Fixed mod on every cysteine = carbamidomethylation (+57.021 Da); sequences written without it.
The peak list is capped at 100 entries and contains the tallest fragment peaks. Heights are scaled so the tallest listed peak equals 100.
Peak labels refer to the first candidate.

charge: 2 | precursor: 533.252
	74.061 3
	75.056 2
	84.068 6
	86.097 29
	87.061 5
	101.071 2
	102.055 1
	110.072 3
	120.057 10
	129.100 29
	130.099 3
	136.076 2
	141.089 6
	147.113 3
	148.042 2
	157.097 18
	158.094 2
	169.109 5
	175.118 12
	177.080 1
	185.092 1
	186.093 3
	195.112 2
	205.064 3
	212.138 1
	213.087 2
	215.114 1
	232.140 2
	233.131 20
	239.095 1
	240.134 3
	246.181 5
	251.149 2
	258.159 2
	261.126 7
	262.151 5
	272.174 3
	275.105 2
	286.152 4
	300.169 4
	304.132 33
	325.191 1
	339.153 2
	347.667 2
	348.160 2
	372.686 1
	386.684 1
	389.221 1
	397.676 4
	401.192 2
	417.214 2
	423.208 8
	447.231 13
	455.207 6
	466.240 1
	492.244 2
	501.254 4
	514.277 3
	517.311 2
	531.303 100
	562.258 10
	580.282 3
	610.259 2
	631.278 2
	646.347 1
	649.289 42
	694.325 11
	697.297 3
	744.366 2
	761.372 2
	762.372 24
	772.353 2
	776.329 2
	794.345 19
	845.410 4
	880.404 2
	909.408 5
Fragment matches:
y1 +R	175.118
y2 +S	262.151
y4 +GQ	447.231
y5 +D	562.258
y6 +S	649.289
y7 +I	762.372
y8 +M(ox)	909.408
y8 2+	455.207
b2 +GV	157.097
b3 +M(ox)	304.132
b4 +I	417.214
y1-NH3	158.094
y6-H2O	631.278
y7-H2O	744.366
y7-H2O 2+	372.686
y8-CH4SO	845.410
y8-CH4SO 2+	423.208
b3-CH4SO	240.134
a2	129.100
a4	389.221
prec-CH4SO 2+	501.254
M(ox)I-CO internal	233.131
M(ox)I internal	261.126
M(ox)IS internal	348.160
immonium L/I	86.097
immonium Q	101.071
Proposed peptides: {"GVM(ox)ISDGQSR": "70%", "GVM(ox)LSDGQSR": "30%"}
Leucine and isoleucine cannot be told apart here.
Neutral mass: 1064.489 Da

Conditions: Sample species: Musa AAB Group. Proteolytic enzyme: trypsin. Analysis was carried out on Q Exactive.